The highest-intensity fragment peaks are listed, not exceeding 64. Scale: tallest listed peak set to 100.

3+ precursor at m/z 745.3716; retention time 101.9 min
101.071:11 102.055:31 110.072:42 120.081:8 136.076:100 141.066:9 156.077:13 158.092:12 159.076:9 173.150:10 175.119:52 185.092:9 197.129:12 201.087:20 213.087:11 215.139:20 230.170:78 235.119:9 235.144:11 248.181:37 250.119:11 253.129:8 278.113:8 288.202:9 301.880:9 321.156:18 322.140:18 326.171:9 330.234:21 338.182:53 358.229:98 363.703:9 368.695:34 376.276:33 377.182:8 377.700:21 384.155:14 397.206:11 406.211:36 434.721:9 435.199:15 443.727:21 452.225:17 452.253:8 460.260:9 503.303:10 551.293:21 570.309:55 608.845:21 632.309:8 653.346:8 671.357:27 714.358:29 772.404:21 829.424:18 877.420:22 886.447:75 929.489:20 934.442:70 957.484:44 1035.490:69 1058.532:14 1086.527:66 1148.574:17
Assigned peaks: 136.08 -> Y immonium; 358.23 -> b1; 230.17 -> whole tag; 886.45 -> b7; 934.44 -> y7; 1035.49 -> y8; 1086.53 -> b9; 570.31 -> b3; 338.18 -> y2; 175.12 -> y1; 957.48 -> b8; 102.06 -> E immonium; 714.36 -> y5; 671.36 -> b4; 877.42 -> y6; 772.40 -> b5; 330.23 -> a1; 551.29 -> y4; 201.09 -> int. AE; 929.49 -> a8; 215.14 -> int. IT; 322.14 -> int. TGY; 829.42 -> b6; 321.16 -> y2-NH3; 452.23 -> y3; 1148.57 -> y9; 435.20 -> y3-NH3; 1058.53 -> a9; 384.16 -> int. GYY; 158.09 -> y1-NH3; 197.13 -> int. IT-H2O; 213.09 -> int. PD; 250.12 -> int. NY-CO; 101.07 -> Q immonium; 185.09 -> int. PD-CO; 141.07 -> int. TG-H2O; 159.08 -> int. TG; 278.11 -> int. NY; 653.35 -> b4-H2O; 377.18 -> int. YVN
Proposed sequence: (tmt)-QPDTTGGAEITGYYVNYR
Estimated confidence: confident
Modifications: a TMT 6/10/11-plex tag on the N-terminus
Chemical formula: C96[13C]4H149N24[15N]O33
Mass error: +3.4 ppm
Matched intensity: 76%
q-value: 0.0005
Source protein: Myomesin-1 (Myom1, Q62234)
Species: Mus musculus
Precursor neutral mass: 2233.093 Da

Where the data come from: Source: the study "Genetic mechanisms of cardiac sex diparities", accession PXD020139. Source species: Mus musculus. Sample details: material: heart; mixed conditions: sexes and strains or genotypes in one TMT set; fraction: 3. The protease here was trypsin. Fragmentation was carried out by HCD, with Q Exactive HF as the instrument.